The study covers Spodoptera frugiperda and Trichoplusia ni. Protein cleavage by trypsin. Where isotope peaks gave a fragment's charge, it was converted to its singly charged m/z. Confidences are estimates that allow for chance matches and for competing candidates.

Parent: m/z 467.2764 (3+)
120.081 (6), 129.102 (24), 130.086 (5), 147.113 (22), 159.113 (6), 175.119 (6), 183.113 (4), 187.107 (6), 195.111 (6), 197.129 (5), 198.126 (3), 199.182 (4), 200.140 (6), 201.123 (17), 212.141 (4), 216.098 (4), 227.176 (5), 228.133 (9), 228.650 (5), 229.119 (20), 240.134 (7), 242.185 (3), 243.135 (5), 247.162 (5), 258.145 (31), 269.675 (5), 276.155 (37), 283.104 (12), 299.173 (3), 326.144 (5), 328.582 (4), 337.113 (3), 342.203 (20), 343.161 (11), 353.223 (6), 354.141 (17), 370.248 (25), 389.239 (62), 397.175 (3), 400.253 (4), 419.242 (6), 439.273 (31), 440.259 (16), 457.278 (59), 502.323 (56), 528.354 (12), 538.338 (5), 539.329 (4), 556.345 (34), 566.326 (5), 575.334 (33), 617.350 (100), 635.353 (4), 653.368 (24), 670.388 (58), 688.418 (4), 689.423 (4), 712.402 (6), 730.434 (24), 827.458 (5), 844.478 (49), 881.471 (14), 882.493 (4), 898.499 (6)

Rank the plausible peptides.
- KLQSVNIDILEK	very high, 99%

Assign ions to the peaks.
617.35	y_5
389.24	y_3
457.28	b_4
670.39	b_6
502.32	y_4
844.48	y_7
276.16	y_2
556.35	b_5
258.15	y_2-H2O
370.25	b_3
129.10	y_1-H2O
730.43	y_6
147.11	y_1
229.12	internal-ID
342.20	internal-IDI
201.12	internal-ID-CO
881.47	b_8-NH3
528.35	a_5
343.16	internal-NID
228.13	internal-NI
187.11	internal-SV
159.11	internal-SV-CO
200.14	internal-NI-CO
898.50	b_8
130.09	y_1-NH3
243.14	internal-LE
227.18	internal-IL
269.68	b_5-H2O 2+
538.34	b_5-H2O
827.46	y_7-NH3
199.18	internal-IL-CO
216.10	internal-QS
242.19	b_2